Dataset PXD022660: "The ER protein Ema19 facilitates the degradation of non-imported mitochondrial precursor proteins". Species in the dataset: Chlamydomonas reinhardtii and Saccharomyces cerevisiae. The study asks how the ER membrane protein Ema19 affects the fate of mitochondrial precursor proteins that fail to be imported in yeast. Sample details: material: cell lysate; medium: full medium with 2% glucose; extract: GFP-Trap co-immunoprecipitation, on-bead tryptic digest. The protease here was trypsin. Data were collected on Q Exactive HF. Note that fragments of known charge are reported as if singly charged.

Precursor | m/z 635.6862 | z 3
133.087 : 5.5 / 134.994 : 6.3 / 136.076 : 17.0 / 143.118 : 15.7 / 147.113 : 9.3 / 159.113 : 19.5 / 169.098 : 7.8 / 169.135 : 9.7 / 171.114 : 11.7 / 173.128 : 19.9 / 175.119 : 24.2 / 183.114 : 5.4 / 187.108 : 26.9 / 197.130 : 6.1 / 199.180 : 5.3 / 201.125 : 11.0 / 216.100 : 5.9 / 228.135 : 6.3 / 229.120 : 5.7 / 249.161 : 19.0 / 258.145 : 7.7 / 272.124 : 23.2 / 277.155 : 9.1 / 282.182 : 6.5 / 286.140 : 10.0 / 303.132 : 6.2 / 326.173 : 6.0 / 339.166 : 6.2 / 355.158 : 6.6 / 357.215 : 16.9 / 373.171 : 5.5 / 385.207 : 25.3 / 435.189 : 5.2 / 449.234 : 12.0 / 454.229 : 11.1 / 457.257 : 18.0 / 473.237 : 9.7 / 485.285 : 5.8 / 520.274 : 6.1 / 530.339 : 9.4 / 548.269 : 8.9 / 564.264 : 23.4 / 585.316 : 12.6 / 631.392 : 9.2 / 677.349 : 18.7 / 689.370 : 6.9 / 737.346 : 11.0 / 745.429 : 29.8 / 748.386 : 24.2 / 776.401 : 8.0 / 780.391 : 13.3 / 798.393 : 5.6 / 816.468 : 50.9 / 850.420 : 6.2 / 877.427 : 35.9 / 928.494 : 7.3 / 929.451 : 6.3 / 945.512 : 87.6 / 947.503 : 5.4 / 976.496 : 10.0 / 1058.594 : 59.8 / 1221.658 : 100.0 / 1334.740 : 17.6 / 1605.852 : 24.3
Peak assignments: {"175.12": "y1", "530.34": "y5", "631.39": "y6", "745.43": "y7", "816.47": "y8", "945.51": "y9", "1058.59": "y10", "1221.66": "y11", "1334.74": "y12", "1605.85": "y15", "187.11": "b2", "357.22": "b4", "928.49": "y9-17", "169.10": "b2-18", "282.18": "b3-18", "454.23": "b5-18", "159.11": "a2", "143.12": "int IG-28", "171.11": "int IG", "173.13": "int SI-28", "183.11": "int SI-18", "201.13": "int SI", "228.14": "int GAV", "249.16": "int IY-28", "258.15": "int SIG", "272.12": "int GDV", "277.16": "int IY", "286.14": "int IGD", "373.17": "int SIGD", "385.21": "int IGDV", "136.08": "Imm-Y"}
Best match: VSIGDVIYIEANTGAVKR
Estimated confidence: confident
Molecular formula: C84H141N23O27
Mass error: +0.0 ppm
Bonds covered: 12 of 17
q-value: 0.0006
Measured neutral mass: 1904.037 Da
Order not shown by the fragments: V1-S2, D5-V6, G14-K17